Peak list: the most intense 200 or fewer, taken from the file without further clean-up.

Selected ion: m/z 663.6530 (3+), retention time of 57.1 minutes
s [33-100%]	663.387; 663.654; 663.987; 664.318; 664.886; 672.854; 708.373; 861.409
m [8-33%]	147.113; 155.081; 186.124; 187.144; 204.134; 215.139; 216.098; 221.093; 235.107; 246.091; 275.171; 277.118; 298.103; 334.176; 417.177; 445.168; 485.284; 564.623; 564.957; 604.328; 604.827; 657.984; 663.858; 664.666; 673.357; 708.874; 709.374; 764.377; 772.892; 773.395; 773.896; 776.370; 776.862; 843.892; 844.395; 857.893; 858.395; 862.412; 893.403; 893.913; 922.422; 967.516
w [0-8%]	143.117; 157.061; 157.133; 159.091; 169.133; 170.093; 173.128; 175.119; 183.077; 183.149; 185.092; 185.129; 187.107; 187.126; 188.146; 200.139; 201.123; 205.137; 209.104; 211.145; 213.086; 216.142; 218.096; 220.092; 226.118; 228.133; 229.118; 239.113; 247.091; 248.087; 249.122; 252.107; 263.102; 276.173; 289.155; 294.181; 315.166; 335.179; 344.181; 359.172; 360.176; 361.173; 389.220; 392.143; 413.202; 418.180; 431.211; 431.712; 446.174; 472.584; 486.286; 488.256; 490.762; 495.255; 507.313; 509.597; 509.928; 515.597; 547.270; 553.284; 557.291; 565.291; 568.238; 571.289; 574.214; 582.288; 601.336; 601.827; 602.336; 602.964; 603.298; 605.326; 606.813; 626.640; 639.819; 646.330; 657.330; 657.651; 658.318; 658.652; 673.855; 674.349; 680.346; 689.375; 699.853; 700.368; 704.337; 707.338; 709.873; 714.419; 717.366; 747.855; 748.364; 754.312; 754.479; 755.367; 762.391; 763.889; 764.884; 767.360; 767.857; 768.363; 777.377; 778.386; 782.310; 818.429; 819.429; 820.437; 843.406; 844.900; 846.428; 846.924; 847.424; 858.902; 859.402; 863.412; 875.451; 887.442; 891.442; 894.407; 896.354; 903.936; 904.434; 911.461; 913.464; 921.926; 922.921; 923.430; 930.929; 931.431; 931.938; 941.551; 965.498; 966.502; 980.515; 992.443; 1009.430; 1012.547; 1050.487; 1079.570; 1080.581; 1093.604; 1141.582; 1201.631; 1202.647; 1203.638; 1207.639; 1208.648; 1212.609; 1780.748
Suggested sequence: [Gln->pyro-Glu]-QADFEAHNILRESGYAGK
Confidence in the match: 99%
Could also be: none
Modified residues: cyclisation to pyroglutamate on the N-terminus
Chemical formula: C87H129N25O29
Calculated monoisotopic mass: 1987.9388 Da
Precursor error: -0.8 ppm
Intensity explained: 59%
Backbone bonds with an ion: 16 of 17
Protein: GMP synthase [glutamine-hydrolyzing] (GMPS, P49915)
Stretches of unproven order: L10-R11
What each peak is:
ion	m/z
y1+ +K	147.113
y2+ +G	204.134
y3+ +A	275.171
y5+ +GY	495.255
y6+ +S	582.288
y9+ +LRE	980.515
y9++	490.762
y10+ +I	1093.604
y11+ +N	1207.639
y11++	604.328
y12++ +H	672.854
y13++ +A	708.373
y14++ +E	772.892
y15++ +F	846.428
y15+++	564.623
y16++ +D	903.936
y16+++	602.964
y17+++ +A	626.640
b2+ +[Gln->pyro-Glu]-QA	183.077
b3+ +D	298.103
b4+ +F	445.168
b5+ +E	574.214
b7+ +AH	782.310
b8+ +N	896.354
b9+ +I	1009.430
b11++ +LR	639.819
b12++ +E	704.337
b13++ +S	747.855
b14++ +G	776.370
b15++ +Y	857.893
b17++ +AG	921.926
y2-H2O+	186.124
y2-NH3+	187.107
y13-NH3++	699.853
y14-H2O++	763.889
y14-NH3++	764.377
b14-H2O++	767.360
a2+	155.081
a4+	417.177
a7+	754.312
precursor-H2O+++	657.651
precursor+++	663.654
int(NI-CO)	200.139
int(AH)	209.104
int(GY)	221.093
int(NI)	228.133
int(YA)	235.107
int(FE-CO)	249.122
int(HN)	252.107
int(DF)	263.102
int(FE)	277.118
int(DFE)	392.143
y2-H2O+ iso1	187.126
y2+ iso1	205.137
y3+ iso1	276.173
a4+ iso1	418.180
b4+ iso1	446.174
y15+++ iso1	564.957
y15+++ iso2	565.291
y16+++ iso1	603.298
y11++ iso1	604.827
y11++ iso2	605.326
precursor-H2O+++ iso1	657.984
precursor-H2O+++ iso2	658.318
precursor-H2O+++ iso3	658.652
precursor+++ iso1	663.987
precursor+++ iso2	664.318
y12++ iso1	673.357
y12++ iso2	673.855
y13++ iso1	708.874
y13++ iso2	709.374
y13++ iso3	709.873
y14-NH3++ iso1	764.884
b14-H2O++ iso1	767.857
b14-H2O++ iso2	768.363
y14++ iso1	773.395
y14++ iso2	773.896
y15++ iso1	846.924
y15++ iso2	847.424
b15++ iso1	858.395
b15++ iso2	858.902
b15++ iso3	859.402
y16++ iso1	904.434
b17++ iso1	922.422
b17++ iso2	922.921
b17++ iso3	923.430
y11+ iso1	1208.648

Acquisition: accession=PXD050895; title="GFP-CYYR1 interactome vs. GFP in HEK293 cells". The sample derives from Homo sapiens. Conditions of this sample: strain: HEK293; material: cell lysate; extract: GFP-Trap affinity pull-down. Protease used: trypsin. MS/MS on Q Exactive HF-X, fragmentation by HCD.